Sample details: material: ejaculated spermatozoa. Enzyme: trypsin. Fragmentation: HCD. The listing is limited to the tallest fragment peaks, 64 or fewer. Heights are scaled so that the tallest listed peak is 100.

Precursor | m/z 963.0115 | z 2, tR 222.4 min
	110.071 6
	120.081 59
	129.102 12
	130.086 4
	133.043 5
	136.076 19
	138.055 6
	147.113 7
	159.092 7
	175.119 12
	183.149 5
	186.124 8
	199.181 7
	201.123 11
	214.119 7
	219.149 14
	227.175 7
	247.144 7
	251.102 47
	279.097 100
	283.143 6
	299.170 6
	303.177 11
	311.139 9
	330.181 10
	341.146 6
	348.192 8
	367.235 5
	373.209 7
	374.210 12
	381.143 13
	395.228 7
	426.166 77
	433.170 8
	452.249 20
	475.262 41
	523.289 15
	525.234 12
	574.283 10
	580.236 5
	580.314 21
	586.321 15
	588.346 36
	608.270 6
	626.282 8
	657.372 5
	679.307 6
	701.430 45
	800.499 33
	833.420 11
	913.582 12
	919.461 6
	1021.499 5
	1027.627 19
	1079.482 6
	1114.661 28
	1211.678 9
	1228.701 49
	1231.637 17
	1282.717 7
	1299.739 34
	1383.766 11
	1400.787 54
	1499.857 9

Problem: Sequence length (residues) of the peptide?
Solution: It has 18 residues.

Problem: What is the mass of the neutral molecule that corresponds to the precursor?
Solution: The m/z less the proton mass (1.00728), all multiplied by 2, is 1924.008 Da.

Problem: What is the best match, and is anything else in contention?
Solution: DYFVTANSNLVIITAGAR [confident]

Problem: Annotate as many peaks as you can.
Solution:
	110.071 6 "n/a"
	120.081 59 "immonium F"
	129.102 12 "n/a"
	130.086 4 "n/a"
	133.043 5 "n/a"
	136.076 19 "immonium Y"
	138.055 6 "n/a"
	147.113 7 "n/a"
	159.092 7 "n/a"
	175.119 12 "y1"
	183.149 5 "n/a"
	186.124 8 "n/a"
	199.181 7 "int(II-CO)"
	201.123 11 "int(VT)"
	214.119 7 "n/a"
	219.149 14 "int(FV-CO)"
	227.175 7 "int(II)"
	247.144 7 "int(FV)"
	251.102 47 "a2"
	279.097 100 "b2"
	283.143 6 "int(YF-CO)"
	299.170 6 "n/a"
	303.177 11 "y3"
	311.139 9 "int(YF)"
	330.181 10 "int(FVT-H2O)"
	341.146 6 "n/a"
	348.192 8 "int(FVT)"
	367.235 5 "n/a"
	373.209 7 "n/a"
	374.210 12 "n/a"
	381.143 13 "n/a"
	395.228 7 "n/a"
	426.166 77 "b3"
	433.170 8 "n/a"
	452.249 20 "n/a"
	475.262 41 "y5"
	523.289 15 "n/a"
	525.234 12 "b4"
	574.283 10 "n/a"
	580.236 5 "n/a"
	580.314 21 "n/a"
	586.321 15 "n/a"
	588.346 36 "y6"
	608.270 6 "b5-H2O"
	626.282 8 "b5"
	657.372 5 "n/a"
	679.307 6 "b6-H2O"
	701.430 45 "y7"
	800.499 33 "y8"
	833.420 11 "n/a"
	913.582 12 "y9"
	919.461 6 "n/a"
	1021.499 5 "n/a"
	1027.627 19 "y10"
	1079.482 6 "n/a"
	1114.661 28 "y11"
	1211.678 9 "y12-NH3"
	1228.701 49 "y12"
	1231.637 17 "n/a"
	1282.717 7 "y13-NH3"
	1299.739 34 "y13"
	1383.766 11 "y14-NH3"
	1400.787 54 "y14"
	1499.857 9 "y15"

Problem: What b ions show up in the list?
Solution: b2, b3, b4 and b5.

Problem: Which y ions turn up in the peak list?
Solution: y1, y3, y5, y6, y7, y8, y9, y10, y11, y12, y13, y14 and y15.

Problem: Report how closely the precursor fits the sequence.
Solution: Taking 963.0100 as the calculated m/z, the error equals +1.6 ppm.